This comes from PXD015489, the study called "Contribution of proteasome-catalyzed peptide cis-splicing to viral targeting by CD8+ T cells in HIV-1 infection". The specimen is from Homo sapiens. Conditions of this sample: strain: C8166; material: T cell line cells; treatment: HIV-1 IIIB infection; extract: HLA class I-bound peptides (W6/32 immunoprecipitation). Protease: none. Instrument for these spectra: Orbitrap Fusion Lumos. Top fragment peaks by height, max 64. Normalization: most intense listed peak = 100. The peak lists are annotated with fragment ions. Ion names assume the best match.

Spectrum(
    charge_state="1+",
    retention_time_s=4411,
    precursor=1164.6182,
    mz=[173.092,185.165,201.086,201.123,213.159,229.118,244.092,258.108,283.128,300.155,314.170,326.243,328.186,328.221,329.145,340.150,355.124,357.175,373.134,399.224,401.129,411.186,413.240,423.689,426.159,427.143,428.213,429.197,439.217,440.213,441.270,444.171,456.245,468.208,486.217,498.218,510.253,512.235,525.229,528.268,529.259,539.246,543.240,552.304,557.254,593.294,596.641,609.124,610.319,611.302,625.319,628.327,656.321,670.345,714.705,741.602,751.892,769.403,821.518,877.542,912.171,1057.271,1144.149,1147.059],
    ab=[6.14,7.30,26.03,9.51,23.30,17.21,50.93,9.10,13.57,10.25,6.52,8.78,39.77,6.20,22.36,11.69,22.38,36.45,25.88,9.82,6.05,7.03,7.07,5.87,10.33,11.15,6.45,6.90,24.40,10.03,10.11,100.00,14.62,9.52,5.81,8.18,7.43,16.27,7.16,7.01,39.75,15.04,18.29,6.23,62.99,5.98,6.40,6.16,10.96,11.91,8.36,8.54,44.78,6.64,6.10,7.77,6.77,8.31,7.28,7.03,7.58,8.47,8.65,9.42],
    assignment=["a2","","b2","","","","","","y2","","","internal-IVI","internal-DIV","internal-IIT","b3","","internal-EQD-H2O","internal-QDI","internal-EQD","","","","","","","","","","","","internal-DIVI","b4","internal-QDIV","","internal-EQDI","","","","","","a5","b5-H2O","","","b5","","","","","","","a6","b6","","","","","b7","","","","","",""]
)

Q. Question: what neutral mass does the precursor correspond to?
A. Evaluating 1 × (m/z − 1.00728) gives 1163.611 Da.

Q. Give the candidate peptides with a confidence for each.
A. AEQDIVIITY
Certainty: very strong, 99%

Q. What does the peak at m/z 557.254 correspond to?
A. At m/z 557.254 the ion is b5, which denotes the first 5 residues (AEQDI), charge 1+.

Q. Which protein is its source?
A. E3 ubiquitin-protein ligase SHPRH (SHPRH, Q149N8), residues 763 to 772.

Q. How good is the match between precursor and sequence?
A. The calculated m/z is 1164.6147, so the error is +3.0 ppm.

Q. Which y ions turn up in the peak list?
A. y2.